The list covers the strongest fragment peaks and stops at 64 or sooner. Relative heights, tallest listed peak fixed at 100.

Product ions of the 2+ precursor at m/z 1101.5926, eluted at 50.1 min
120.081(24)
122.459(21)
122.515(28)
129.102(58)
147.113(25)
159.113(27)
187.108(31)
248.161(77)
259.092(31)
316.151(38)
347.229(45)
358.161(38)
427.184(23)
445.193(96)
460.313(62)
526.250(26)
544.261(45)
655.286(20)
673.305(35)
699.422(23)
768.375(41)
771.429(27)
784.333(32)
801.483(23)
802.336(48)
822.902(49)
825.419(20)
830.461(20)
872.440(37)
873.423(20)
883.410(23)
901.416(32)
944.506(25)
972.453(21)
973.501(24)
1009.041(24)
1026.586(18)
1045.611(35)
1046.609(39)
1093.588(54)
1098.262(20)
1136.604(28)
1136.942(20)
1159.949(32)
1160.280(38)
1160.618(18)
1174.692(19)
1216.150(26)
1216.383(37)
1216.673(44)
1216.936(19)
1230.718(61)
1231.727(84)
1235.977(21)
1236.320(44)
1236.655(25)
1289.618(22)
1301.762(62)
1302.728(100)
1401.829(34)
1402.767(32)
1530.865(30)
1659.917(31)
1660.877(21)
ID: SVEEVEEVAGKMLNQVLVTK (confident, 99%)
Mods: none
Calculated mass: 2201.1613 Da
Error: +4.2 ppm
Explained intensity: 47%
Neutral mass: 2201.171 Da
Ion assignments: 129.102 [y1-H2O]; 147.113 [y1]; 159.113 [a2]; 187.108 [b2]; 248.161 [y2]; 316.151 [b3]; 347.229 [y3]; 358.161 [int VEE]; 427.184 [b4-H2O]; 445.193 [b4]; 460.313 [y4]; 526.250 [b5-H2O]; 544.261 [b5]; 673.305 [b6]; 784.333 [b7-H2O]; 801.483 [y7]; 873.423 [a8]; 883.410 [b8-H2O]; 901.416 [b8]; 972.453 [b9]; 1045.611 [y9]; 1046.609 [y9 isotope]; 1230.718 [y11]; 1231.727 [y11 isotope]; 1301.762 [y12]

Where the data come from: Source organism: Akkermansia muciniphila ATCC BAA-835. Recorded for this sample: strain: MucT (ATCC BAA-835); material: cells; medium: basal medium; treatment: vehicle control; time: 21 h. The peptides come from proteins digested with trypsin. Measured on Orbitrap Exploris 480 (HCD).